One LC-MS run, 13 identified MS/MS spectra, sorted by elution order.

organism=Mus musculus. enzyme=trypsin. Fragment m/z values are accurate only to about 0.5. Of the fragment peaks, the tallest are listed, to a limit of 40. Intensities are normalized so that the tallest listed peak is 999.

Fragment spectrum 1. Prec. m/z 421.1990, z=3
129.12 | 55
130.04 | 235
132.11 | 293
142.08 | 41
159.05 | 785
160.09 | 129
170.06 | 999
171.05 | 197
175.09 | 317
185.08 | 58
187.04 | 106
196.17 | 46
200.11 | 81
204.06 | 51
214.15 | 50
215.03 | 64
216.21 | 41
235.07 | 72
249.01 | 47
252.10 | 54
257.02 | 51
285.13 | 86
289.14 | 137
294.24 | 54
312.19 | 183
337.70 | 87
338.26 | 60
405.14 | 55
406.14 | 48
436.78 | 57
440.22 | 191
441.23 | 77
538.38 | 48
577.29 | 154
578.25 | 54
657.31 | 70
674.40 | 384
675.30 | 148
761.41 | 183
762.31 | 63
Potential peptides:
1. WDAQSPHQHR [99%]
Calculated monoisotopic mass: 1260.5748 Da | Precursor neutral mass: 1260.575 Da | Order not shown by the fragments: D2-A3
Peak identities: immonium W 159.05, y1 175.09, b3(2+) 187.04, y4(2+) 289.14, y2-H2O 294.24, y2 312.19, y5(2+) 337.70, y3 440.22, y3 isotope 441.23, y9(2+) 538.38, y4 577.29, y4 isotope 578.25, y5 674.40, y5 isotope 675.30, y6 761.41, y6 isotope 762.31

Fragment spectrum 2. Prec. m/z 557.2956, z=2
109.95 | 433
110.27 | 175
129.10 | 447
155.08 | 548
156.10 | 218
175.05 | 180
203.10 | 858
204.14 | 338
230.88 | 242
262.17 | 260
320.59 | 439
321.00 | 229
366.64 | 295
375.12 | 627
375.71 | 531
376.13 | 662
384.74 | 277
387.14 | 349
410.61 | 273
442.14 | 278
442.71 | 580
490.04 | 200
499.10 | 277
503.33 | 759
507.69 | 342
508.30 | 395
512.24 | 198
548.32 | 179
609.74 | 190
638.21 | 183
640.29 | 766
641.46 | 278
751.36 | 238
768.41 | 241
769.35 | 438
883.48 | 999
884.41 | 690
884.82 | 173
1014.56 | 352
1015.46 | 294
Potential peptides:
1. VMDQHKLSR [99%]
Calculated monoisotopic mass: 1112.5761 Da | Precursor neutral mass: 1112.577 Da | Order not shown by the fragments: none
Peak identities: immonium H 109.95, y1 175.05, a2 203.10, b2 230.88, y2 262.17, y5(2+) 320.59, y3 375.12, y6(2+) 384.74, y7(2+) 442.71, y4 503.33, y8(2+) 507.69, parent-H2O(2+) 548.32, y5 640.29, y5 isotope 641.46, y6-NH3 751.36, y6 768.41, y7 883.48, y7 isotope 884.41, y8 1014.56

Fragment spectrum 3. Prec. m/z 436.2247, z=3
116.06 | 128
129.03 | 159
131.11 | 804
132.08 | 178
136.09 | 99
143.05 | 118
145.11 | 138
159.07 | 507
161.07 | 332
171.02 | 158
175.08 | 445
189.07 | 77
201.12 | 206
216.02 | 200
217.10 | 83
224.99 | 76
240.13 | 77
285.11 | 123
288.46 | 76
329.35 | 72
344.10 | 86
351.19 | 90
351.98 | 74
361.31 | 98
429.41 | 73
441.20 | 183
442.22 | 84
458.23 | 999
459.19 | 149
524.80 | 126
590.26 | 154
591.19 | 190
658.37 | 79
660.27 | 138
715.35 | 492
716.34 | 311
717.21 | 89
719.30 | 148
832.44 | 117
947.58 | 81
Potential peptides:
1. TSATDLQTKADR [90%]
Calculated monoisotopic mass: 1305.6525 Da | Precursor neutral mass: 1305.652 Da | Order not shown by the fragments: T1-S2, A3-L6, T8-D11
Peak identities: a2 161.07, b2-H2O 171.02, y1 175.08, b2 189.07, y6(3+) 240.13, y3 or b4 361.31, b5-H2O 458.23, b5-H2O isotope 459.19, y5 590.26

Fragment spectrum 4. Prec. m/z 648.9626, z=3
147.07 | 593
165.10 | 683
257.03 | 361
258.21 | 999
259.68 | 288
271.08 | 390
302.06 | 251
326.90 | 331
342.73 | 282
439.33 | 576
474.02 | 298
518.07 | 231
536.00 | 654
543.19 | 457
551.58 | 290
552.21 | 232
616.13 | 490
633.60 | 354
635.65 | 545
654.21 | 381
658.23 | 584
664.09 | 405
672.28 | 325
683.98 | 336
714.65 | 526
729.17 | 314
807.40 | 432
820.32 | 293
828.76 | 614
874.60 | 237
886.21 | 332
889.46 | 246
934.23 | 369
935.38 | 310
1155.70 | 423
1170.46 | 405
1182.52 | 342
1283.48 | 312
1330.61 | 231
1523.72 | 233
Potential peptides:
1. C[Carbamidomethyl]KDNPC[Carbamidomethyl]VHGDC[Carbamidomethyl]LITQK [99%]
Calculated monoisotopic mass: 1943.8652 Da | Precursor neutral mass: 1943.866 Da | Order not shown by the fragments: C1-K2, D3-N4, D10-C11, I13-Q15
Peak identities: y1 147.07, y2-H2O 257.03, b4(2+) 259.68, b2-H2O 271.08, y5(2+) 302.06, y7(2+) 439.33, b4 518.07, y9(2+) 536.00, b14-H2O(3+) 551.58, b11(2+) 672.28, y12(2+) 714.65, b12(2+) 729.17, y14-NH3(2+) or y14-H2O(2+) 820.32, y14(2+) 828.76, y8 934.23, y10 1170.46, y11 1330.61, y13-H2O 1523.72

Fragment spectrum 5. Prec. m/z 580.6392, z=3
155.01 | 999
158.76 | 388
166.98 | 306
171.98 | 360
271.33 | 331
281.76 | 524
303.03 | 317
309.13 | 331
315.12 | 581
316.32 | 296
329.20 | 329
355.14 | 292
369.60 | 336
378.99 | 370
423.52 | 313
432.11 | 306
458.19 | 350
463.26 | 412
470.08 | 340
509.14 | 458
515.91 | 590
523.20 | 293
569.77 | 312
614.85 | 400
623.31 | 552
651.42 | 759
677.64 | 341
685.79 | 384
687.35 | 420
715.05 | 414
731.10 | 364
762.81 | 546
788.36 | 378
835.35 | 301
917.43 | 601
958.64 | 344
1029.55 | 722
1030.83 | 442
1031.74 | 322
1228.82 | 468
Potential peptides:
1. ASGPGAAAQIQEVKEQR [99%]
Calculated monoisotopic mass: 1738.8962 Da | Precursor neutral mass: 1738.896 Da | Order not shown by the fragments: S2-G3, P4-G5, A8-Q9, I10-Q11, E12-K14, Q16-R17
Peak identities: y2 303.03, y3 432.11, y14(3+) 509.14, y10(2+) 614.85, y12(2+) 685.79, y14(2+) 762.81, y6 788.36, y16(2+) 835.35, y8 1029.55, y10 1228.82

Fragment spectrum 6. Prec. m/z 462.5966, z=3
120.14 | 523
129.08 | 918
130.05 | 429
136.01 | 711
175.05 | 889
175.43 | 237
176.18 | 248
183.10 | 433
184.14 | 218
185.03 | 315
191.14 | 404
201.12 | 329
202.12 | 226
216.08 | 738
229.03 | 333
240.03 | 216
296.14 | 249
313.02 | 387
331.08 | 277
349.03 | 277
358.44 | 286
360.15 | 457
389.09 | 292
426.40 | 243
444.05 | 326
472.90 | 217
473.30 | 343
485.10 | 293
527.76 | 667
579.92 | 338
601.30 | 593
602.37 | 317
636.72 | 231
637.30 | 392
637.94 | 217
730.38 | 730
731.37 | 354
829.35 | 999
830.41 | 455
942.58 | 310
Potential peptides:
1. IDSQLVEKLGQR [99%]
Calculated monoisotopic mass: 1384.7674 Da | Precursor neutral mass: 1384.768 Da | Order not shown by the fragments: S3-Q4, G10-Q11
Peak identities: y1 175.05, a2 201.12, b2 229.03, y3 360.15, b4 444.05, y4 473.30, y5 601.30, y11(2+) 637.30, y6 730.38, y6 isotope 731.37, y7 829.35, y7 isotope 830.41, y8 942.58

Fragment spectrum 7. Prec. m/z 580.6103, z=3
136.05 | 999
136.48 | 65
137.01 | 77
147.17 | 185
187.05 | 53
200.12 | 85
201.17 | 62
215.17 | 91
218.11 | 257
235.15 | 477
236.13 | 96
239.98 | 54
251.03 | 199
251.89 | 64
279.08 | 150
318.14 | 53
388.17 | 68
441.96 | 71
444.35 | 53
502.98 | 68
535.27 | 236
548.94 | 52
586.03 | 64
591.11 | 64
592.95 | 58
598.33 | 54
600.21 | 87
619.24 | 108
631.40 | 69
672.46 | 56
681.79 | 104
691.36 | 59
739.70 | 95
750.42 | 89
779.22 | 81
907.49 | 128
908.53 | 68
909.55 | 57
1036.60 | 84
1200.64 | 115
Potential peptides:
1. VYDYYEKDEFAVAK [99%]
Calculated monoisotopic mass: 1738.8090 Da | Precursor neutral mass: 1738.809 Da | Order not shown by the fragments: V1-Y2, D8-E9, A11-V12
Peak identities: immonium Y 136.05, y1 147.17, y2-H2O 200.12, y2 218.11, a2 235.15, y4 388.17, y5 535.27, y10(2+) 600.21, y11(2+) 681.79, y12(2+) 739.70, y7 779.22, y8 907.49, y8 isotope 908.53, y9 1036.60

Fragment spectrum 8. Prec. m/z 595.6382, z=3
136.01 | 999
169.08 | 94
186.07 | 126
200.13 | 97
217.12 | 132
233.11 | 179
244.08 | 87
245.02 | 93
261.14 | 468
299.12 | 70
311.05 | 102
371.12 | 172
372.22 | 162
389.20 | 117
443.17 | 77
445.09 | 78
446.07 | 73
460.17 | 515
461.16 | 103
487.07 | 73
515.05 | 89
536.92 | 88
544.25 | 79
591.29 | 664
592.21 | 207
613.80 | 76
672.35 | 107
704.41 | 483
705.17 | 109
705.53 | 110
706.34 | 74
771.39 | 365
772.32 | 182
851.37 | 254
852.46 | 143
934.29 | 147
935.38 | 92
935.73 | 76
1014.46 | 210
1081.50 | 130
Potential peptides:
1. VKASEAGQYFLMAQNK [99%]
Calculated monoisotopic mass: 1783.8927 Da | Precursor neutral mass: 1783.893 Da | Order not shown by the fragments: V1-A3, S4-Q8, N15-K16
Peak identities: immonium Y 136.01, a2 200.13, y2-NH3 244.08, y2 261.14, b3 299.12, y3-H2O 371.12, y3 389.20, y4-NH3 443.17, y4 460.17, y4 isotope 461.16, y5 591.29, y5 isotope 592.21, y6 704.41, b8 771.39, b8 isotope 772.32, y7 851.37, y7 isotope 852.46, y8 1014.46, b10 1081.50

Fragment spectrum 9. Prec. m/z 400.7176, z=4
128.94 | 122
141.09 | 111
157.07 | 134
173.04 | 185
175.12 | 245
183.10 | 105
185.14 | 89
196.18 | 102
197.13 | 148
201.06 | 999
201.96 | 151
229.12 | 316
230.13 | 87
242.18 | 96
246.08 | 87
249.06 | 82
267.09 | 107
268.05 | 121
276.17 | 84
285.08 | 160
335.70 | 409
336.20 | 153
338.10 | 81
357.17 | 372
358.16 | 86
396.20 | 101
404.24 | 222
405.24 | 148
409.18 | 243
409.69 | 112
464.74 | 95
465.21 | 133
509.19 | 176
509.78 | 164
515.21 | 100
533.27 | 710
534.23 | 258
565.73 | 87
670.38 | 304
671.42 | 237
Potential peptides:
1. DLQILAEFHEKTR [99%]
Calculated monoisotopic mass: 1598.8417 Da | Precursor neutral mass: 1598.841 Da | Order not shown by the fragments: D1-L2, A6-E7
Peak identities: y1-H2O 157.07, y1 175.12, a2 201.06, b2 229.12, y2 276.17, y5(2+) 335.70, b3 357.17, b3 isotope 358.16, y3 404.24, y6(2+) 409.18, y8(2+) 509.19, y4 533.27, y9(2+) 565.73, y5 670.38

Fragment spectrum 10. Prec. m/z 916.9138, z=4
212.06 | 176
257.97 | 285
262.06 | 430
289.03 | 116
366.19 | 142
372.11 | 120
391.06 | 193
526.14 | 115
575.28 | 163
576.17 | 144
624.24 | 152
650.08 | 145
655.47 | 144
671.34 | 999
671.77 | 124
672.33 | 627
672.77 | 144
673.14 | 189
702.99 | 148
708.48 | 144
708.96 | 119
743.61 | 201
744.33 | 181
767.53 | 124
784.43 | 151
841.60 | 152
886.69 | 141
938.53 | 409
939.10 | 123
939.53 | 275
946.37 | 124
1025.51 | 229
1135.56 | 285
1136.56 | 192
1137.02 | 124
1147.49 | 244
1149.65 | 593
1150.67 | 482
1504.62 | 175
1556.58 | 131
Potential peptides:
1. TC[Carbamidomethyl]QENGRWDGQTAIC[Carbamidomethyl]DDGAGYC[Carbamidomethyl]PNPGIPIGTRK [90%]
Calculated monoisotopic mass: 3663.6253 Da | Precursor neutral mass: 3663.626 Da | Order not shown by the fragments: T1-C2, Q3-D9, G10-A13, I14-Y21, P23-N24, P28-K33
Peak identities: b2 262.06, b3-H2O 372.11, y11(2+) 575.28, y12(2+) 655.47, y6 671.34, y7-NH3 767.53, y7 784.43, y8 841.60, y9 938.53, y31(3+) 1135.56, b9 1147.49, y11 1149.65, y11 isotope 1150.67, b13 1504.62

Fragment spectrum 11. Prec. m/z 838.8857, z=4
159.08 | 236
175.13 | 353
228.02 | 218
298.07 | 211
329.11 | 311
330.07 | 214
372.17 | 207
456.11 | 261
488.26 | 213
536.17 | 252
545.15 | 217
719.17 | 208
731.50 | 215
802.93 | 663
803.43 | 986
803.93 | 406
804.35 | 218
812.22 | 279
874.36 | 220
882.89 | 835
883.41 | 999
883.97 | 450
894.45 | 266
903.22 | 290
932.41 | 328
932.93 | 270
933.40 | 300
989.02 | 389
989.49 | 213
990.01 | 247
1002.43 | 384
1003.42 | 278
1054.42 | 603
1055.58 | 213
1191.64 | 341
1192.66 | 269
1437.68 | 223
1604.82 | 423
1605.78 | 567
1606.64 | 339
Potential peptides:
1. HC[Carbamidomethyl]LSTGSC[Carbamidomethyl]VSASELVC[Carbamidomethyl]PAGSTHC[Carbamidomethyl]YSGVLSLR [99%]
Calculated monoisotopic mass: 3351.5105 Da | Precursor neutral mass: 3351.514 Da | Order not shown by the fragments: H1-C2, L3-G6, A11-E13, P17-A18, G19-T21, S25-V27, L28-L30
Peak identities: y1 175.13, b2 298.07, b6(2+) 329.11, b7(2+) 372.17, y4 488.26, b10(2+) 545.15, y13(2+) 719.17, y7 731.50, y15(2+) 802.93, y16(2+) 883.41, y8 894.45, b8 903.22, y17(2+) 932.41, y18(2+) 989.02, b9 1002.43, b9 isotope 1003.42, y9 1054.42, y9 isotope 1055.58, y10 1191.64, y10 isotope 1192.66, y15 1604.82

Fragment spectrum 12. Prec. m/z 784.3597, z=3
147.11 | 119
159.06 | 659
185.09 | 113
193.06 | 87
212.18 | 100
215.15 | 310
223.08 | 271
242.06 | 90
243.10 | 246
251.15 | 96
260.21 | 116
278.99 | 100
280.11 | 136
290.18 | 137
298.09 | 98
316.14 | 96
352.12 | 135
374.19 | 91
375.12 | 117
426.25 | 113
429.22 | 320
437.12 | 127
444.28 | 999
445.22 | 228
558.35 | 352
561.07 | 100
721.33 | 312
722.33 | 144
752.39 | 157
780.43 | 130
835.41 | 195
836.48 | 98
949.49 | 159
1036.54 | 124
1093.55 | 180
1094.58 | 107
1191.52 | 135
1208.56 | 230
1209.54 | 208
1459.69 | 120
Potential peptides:
1. LEWMGYISYDGSNNYNPSLK [99%]
Calculated monoisotopic mass: 2350.0576 Da | Precursor neutral mass: 2350.057 Da | Order not shown by the fragments: L1-E2, M4-Y6, I7-Y9, P17-S18
Peak identities: y1 147.11, immonium W 159.06, a2 215.15, b2 243.10, y2 260.21, y4-H2O 426.25, b3 429.22, y4 444.28, y4 isotope 445.22, y5 558.35, y6 721.33, y6 isotope 722.33, a6 752.39, b6 780.43, y7 835.41, y7 isotope 836.48, y8 949.49, y9 1036.54, y10 1093.55, y10 isotope 1094.58, y11-NH3 1191.52, y11 1208.56, y11 isotope 1209.54

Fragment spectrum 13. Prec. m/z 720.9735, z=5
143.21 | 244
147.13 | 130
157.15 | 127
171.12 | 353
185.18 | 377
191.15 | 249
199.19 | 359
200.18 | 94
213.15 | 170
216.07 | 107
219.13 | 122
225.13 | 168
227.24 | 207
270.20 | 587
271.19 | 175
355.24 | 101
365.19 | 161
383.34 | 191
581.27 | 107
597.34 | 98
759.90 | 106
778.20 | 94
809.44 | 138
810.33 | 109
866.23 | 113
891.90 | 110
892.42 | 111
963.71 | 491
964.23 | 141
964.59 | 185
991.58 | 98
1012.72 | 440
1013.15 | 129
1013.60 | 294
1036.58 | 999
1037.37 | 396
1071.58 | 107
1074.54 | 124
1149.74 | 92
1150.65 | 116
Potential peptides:
1. GLVLIAFSQYLQKC[Carbamidomethyl]SYDEHAKLVQEVTDFAK [90%]
Calculated monoisotopic mass: 3599.8334 Da | Precursor neutral mass: 3599.831 Da | Order not shown by the fragments: G1-L2, I5-K21, V23-Q24, E25-V26, T27-D28, F29-A30
Peak identities: a2 143.21, y1 147.13, b2 171.12, b3 270.20, a4 355.24, y3 365.19, b4 383.34, y5 581.27, y7 809.44, y9 1036.58, b10-H2O 1074.54, y10 1149.74